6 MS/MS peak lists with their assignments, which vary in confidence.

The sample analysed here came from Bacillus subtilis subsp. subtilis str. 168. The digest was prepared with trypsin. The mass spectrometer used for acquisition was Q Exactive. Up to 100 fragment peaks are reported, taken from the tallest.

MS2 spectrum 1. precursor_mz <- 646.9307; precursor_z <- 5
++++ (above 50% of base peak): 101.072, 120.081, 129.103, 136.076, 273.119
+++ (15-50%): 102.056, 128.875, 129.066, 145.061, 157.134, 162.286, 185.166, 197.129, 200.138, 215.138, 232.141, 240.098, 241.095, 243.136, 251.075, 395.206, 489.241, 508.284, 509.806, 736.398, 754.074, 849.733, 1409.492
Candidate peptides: no confident match

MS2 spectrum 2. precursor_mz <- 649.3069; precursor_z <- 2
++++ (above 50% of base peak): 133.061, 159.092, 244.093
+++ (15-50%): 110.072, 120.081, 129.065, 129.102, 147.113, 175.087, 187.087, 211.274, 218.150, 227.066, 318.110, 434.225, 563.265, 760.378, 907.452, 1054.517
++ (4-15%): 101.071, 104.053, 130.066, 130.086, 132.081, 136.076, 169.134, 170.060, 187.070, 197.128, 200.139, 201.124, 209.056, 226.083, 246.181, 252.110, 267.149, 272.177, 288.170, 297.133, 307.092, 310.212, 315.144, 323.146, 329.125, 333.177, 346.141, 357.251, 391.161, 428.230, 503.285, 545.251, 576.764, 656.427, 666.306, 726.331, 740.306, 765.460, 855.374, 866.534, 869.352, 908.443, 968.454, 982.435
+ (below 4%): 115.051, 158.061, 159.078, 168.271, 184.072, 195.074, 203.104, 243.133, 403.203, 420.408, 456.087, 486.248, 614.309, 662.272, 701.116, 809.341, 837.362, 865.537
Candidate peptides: no reliable match

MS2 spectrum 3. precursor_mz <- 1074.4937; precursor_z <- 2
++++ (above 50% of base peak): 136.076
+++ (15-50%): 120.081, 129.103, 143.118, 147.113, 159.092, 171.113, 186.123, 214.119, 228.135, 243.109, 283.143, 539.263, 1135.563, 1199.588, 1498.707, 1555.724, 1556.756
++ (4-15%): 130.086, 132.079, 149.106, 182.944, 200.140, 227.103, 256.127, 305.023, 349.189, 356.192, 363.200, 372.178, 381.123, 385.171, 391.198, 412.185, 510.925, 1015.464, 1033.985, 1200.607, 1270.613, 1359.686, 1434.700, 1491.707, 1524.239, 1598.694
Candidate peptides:
  GGVYSEGPMAALEM[Oxidation]SLNFMK	strong, 90%
Calculated mass: 2146.9737 Da; Source protein: FMN-dependent NADH:quinone oxidoreductase 1 (azoR1, O35022); Location: 145-164; Residues the ladder does not order: G1-V3, Y4-E6, P8-M9, A11-L12, E13-L16, N17-M19
Interpreted peaks: 120.08 [imm. F], 129.10 [y1-H2O], 130.09 [y1-NH3], 136.08 [imm. Y], 147.11 [y1], 186.12 [a3], 200.14 [internal-LN-CO], 214.12 [b3], 228.14 [internal-LN], 539.26 [y4], 1015.46 [y8], 1199.59 [y10], 1270.61 [y11], 1498.71 [y13], 1555.72 [y14]

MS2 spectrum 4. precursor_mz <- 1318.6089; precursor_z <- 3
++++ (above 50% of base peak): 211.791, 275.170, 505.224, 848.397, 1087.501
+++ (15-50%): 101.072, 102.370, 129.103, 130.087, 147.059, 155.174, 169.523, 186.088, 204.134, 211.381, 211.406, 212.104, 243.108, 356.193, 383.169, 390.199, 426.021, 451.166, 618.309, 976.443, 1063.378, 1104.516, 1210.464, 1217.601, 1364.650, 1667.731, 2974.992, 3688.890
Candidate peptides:
  MYGLSC[+71.0371]HAM[+15.9949]EPNNGINAGILLC[+71.0371]EFLQQTELDDAGK	weak, 55%
  M[+15.9949]YGLSC[+71.0371]HAMEPNNGINAGILLC[+71.0371]EFLQQTELDDAGK	very weak, 30%
The fragments leave the site open.
Source protein: Putative dipeptidase YtjP (ytjP, O34944); Location: 262-296
Interpreted peaks, assuming the first: 101.07 [imm. Q], 129.10 [y1-H2O], 130.09 [y1-NH3], 186.09 [internal-NA], 204.13 [y2], 212.10 [internal-PN], 243.11 [internal-NAG], 275.17 [y3], 356.19 [internal-GINA], 383.17 [internal-PNNG], 390.20 [y4], 451.17 [internal-C[+71.0371]EF], 505.22 [y5], 618.31 [y6], 848.40 [y8], 976.44 [y9], 1087.50 [b20^2], 1104.52 [y10], 1210.46 [b10], 1217.60 [y11], 1364.65 [y12]

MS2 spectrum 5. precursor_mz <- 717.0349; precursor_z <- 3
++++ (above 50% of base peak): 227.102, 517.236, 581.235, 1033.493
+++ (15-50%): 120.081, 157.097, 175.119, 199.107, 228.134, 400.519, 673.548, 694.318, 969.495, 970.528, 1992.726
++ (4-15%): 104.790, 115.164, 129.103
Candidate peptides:
  GVAIIM[Oxidation]VSSELPEILGM[Oxidation]SDR	strong, 90%
Calculated mass: 2148.0806 Da; Source protein: Ribose import ATP-binding protein RbsA (rbsA, P36947); Location: 443-462; Residues the ladder does not order: G1-V2, I4-L11, P12-I14, G16-D19
Interpreted peaks: 129.10 [a2], 157.10 [b2], 175.12 [y1], 199.11 [internal-PE-CO], 227.10 [internal-PE], 228.13 [b3], 517.24 [y5-CH4SO], 581.24 [y5], 694.32 [y6], 969.50 [y9-CH4SO], 1033.49 [y9]

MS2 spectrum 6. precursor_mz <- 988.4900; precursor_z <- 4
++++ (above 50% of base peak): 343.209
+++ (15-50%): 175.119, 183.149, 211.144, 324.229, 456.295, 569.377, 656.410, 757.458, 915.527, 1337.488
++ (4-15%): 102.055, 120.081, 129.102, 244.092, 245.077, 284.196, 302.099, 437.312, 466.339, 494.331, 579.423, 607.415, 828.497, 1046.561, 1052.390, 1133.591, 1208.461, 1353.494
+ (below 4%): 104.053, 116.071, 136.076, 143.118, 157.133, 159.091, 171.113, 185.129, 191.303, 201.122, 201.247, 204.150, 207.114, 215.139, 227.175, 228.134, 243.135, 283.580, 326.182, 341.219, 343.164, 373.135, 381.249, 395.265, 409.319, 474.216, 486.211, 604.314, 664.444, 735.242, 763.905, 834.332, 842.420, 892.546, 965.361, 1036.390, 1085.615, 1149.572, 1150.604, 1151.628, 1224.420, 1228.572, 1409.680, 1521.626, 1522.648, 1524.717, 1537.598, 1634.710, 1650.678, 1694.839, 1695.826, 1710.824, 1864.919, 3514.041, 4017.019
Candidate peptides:
  WVGMC[+71.0371]GEM[+15.9949]AGDEIAIPILLGLGLDEFSMSATSILPAR	moderate, 80%
  WVGMC[+71.0371]GEMAGDEIAIP[+15.9949]ILLGLGLDEFSMSATSILPAR	very weak, 5%
The fragments leave the site open.
Source protein: Phosphoenolpyruvate-protein phosphotransferase (ptsI, P08838); Location: 498-534
Interpreted peaks, assuming the first: 102.06 [imm. E], 104.05 [imm. M], 120.08 [imm. F], 143.12 [internal-LG-CO], 157.13 [internal-IA-CO], 159.09 [imm. W], 171.11 [internal-LG], 175.12 [y1], 183.15 [internal-IP-CO], 185.13 [internal-IA], 201.12 [internal-SI], 211.14 [internal-IP], 215.14 [internal-EI-CO], 227.18 [internal-IL], 228.13 [internal-GLG], 243.14 [internal-EI], 244.09 [internal-AGD], 245.08 [internal-DE], 284.20 [internal-LLG], 302.10 [internal-GDE], 324.23 [internal-IPI], 326.18 [y3-NH3], 341.22 [internal-LGLG], 343.21 [y3], 373.14 [internal-AGDE], 395.27 [internal-IAIP], 437.31 [internal-IPIL], 456.30 [y4], 474.22 [b4], 494.33 [internal-PILLG], 569.38 [y5], 607.42 [internal-PILLGL], 656.41 [y6], 757.46 [y7], 828.50 [y8], 834.33 [b7], 915.53 [y9], 1046.56 [y10], 1052.39 [b9], 1133.59 [y11], 1353.49 [b12], 1524.72 [y14], 1537.60 [b14], 1650.68 [b15], 1694.84 [y16], 1864.92 [y18]